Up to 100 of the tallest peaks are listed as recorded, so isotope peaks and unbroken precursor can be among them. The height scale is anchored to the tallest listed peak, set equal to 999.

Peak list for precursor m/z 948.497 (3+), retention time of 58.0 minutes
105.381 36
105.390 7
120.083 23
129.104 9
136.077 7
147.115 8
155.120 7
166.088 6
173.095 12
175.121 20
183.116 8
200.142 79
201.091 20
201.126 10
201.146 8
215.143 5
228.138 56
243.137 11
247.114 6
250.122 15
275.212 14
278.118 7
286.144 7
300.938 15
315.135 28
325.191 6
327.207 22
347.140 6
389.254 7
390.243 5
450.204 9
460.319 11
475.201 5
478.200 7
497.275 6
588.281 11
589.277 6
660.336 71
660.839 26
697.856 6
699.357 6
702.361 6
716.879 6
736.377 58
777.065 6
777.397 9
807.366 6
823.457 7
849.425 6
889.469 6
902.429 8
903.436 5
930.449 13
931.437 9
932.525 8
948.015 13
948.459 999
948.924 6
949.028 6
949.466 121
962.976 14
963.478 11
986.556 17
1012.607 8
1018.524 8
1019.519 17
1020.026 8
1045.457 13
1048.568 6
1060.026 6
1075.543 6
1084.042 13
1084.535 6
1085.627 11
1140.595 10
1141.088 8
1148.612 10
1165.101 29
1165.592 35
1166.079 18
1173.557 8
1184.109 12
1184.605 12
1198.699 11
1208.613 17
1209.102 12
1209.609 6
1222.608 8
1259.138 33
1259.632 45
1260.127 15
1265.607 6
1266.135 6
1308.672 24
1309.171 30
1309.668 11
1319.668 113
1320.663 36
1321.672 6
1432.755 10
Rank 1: NIVTSPLNYNNNRYEIDFTDLSLK
Est. probability: 90%
Modified residues: none
Elemental formula: C126H195N33O42
Theoretical neutral mass: 2842.4137 Da
Share of listed intensity explained: 18%
Backbone bonds with an ion: 8 of 23
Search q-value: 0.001
Source protein: cysteine-S-conjugate beta-lyase (CNY62_07520, A0A1D2L589)
Order taken from the database: N1-I2, P6-L7, N8-D17, F18-D20, L21-L23
Peak labels: 120.08: imm(F) | 129.10: y1-H2O | 136.08: imm(Y) | 147.12: y1 | 200.14: a2 | 201.15: a2 iso1 | 228.14: b2 | 286.14: internal-TSP | 325.19: internal-PLN | 327.21: b3 | 460.32: y4 | 497.28: b5-H2O | 823.46: y7 | 1060.03: y17^2 | 1075.54: b18-H2O^2 | 1165.10: y19^2 | 1208.61: y20^2 | 1259.14: y21^2 | 1259.63: y21^2 iso1 | 1260.13: y21^2 iso2 | 1308.67: y22^2 | 1309.17: y22^2 iso1 | 1309.67: y22^2 iso2

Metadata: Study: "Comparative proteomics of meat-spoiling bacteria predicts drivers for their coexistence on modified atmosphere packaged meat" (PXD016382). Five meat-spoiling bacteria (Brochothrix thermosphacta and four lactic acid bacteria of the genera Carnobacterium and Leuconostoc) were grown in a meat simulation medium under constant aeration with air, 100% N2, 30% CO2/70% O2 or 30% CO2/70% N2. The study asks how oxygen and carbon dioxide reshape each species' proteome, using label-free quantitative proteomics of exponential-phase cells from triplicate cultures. Recorded for this sample: material: bacterial cells; medium: meat simulation medium; time: exponential growth phase. The protease used was trypsin. Instrument: Q Exactive HF-X, HCD.